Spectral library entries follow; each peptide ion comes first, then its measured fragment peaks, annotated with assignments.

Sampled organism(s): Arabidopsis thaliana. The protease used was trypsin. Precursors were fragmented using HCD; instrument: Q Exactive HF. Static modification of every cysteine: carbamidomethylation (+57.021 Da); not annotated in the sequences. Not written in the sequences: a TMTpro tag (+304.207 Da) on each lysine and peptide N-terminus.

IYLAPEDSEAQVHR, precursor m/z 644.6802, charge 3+
[
[102.056,0.13] immonium E
[110.072,0.12] immonium H
[120.081,0.13]
[136.076,0.30] immonium Y
[157.097,0.18]
[175.119,0.22] y1
[185.092,0.11]
[199.072,0.07]
[199.108,0.10]
[201.124,0.07]
[203.067,0.23]
[226.119,0.05]
[227.103,0.13]
[229.119,0.06]
[230.171,0.22]
[232.178,0.05]
[249.124,0.08]
[260.088,0.59]
[260.124,0.32]
[286.140,0.08]
[295.138,0.05]
[305.215,0.24] intact tag
[312.177,0.05] y2
[313.151,0.19]
[331.162,0.19]
[340.114,0.05]
[342.128,0.06] internal PED
[359.157,0.09]
[360.158,0.09]
[376.289,0.14]
[388.288,0.12]
[390.304,0.06] a1
[404.283,0.63]
[418.299,0.23] b1
[419.257,0.05]
[451.320,1.00]
[512.237,0.06]
[522.358,0.05]
[550.389,0.31]
[562.353,0.07]
[581.363,0.39] b2
[605.395,0.07]
[610.343,0.10] y5
[623.368,0.07]
[630.379,0.08]
[636.399,0.06]
[651.348,0.09]
[651.439,0.31]
[652.440,0.34]
[687.401,0.15]
[694.446,0.24] b3
[765.483,0.16] b4
[798.505,0.12]
[799.508,0.21]
[826.418,0.10] y7
[911.543,0.05]
[915.514,0.08]
[927.549,0.05]
[928.551,0.12]
[929.553,0.16]
[941.444,0.12] y8
[1029.555,0.07]
[1070.513,0.09]
[1167.569,0.10]
]
P(correct): 90%